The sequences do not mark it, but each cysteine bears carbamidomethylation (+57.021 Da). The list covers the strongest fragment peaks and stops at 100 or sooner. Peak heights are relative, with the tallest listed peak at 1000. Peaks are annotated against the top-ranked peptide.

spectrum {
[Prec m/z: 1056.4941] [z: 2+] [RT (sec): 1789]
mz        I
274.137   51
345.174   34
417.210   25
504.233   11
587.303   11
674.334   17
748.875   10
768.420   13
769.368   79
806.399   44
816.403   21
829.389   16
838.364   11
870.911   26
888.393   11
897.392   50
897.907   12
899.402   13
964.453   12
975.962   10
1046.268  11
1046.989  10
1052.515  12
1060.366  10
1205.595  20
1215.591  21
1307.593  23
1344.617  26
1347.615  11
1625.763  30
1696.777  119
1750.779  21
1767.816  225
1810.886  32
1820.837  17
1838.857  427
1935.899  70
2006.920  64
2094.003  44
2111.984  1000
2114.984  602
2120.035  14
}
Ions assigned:
  274.137 y3
  345.174 y4
  1215.591 y12
  964.453 y18++
  1625.763 b14
  1696.777 b15
  1767.816 b16
  1838.857 b17
  1935.899 b18
  2006.920 b19
  1820.837 b17-H2O
  2111.984 precursor
Assignment: SPYHPDVTPPIYEEAAAPAS - probable, 90%
Modifications: none | Matched intensity: 63% | Bonds covered: 8 of 19 | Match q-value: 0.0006 | Species: Periconia digitata | Precursor neutral mass: 2110.974 Da | Order not fixed by the main ion series: S1-P2, Y3-T8, P9-E14

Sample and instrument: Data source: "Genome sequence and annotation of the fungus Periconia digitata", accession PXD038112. The sample analysed here came from Periconia digitata. Experimental condition: strain: Y3 (CNCM I-4278); material: mycelium. Digest: trypsin. Mass spectrometer used: timsTOF Pro.